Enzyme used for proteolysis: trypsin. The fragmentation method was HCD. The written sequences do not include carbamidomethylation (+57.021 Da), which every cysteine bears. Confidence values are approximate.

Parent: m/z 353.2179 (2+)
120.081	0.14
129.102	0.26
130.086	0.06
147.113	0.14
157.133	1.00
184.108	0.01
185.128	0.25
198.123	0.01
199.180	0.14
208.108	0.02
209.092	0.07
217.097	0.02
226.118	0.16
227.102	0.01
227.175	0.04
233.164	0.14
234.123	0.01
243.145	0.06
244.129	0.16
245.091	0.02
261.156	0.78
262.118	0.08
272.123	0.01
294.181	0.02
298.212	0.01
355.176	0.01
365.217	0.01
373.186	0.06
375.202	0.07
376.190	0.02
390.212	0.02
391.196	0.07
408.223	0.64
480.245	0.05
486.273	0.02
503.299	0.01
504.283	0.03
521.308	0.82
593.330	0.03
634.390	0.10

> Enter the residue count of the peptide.
6 residues in total.

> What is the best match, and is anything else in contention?
ALIFNK
Probability correct: 0.99

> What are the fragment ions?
{"120.08": "immonium F", "129.10": "y1-18", "130.09": "y1-17", "147.11": "y1", "157.13": "a2", "185.13": "b2", "199.18": "int. LI-28", "227.18": "int. LI", "234.12": "int. FN-28", "243.15": "y2-18", "244.13": "y2-17", "261.16": "y2", "262.12": "int. FN", "298.21": "b3", "375.20": "int. IFN", "390.21": "y3-18", "391.20": "y3-17", "408.22": "y3", "503.30": "y4-18", "504.28": "y4-17", "521.31": "y4", "634.39": "y5"}

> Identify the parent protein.
Erlin-2 (ERLIN2, O94905), residues 114 to 119.

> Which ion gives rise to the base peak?
Assignment for m/z 157.133: a2, i.e. the first 2 residues (AL), charge 1+, minus CO.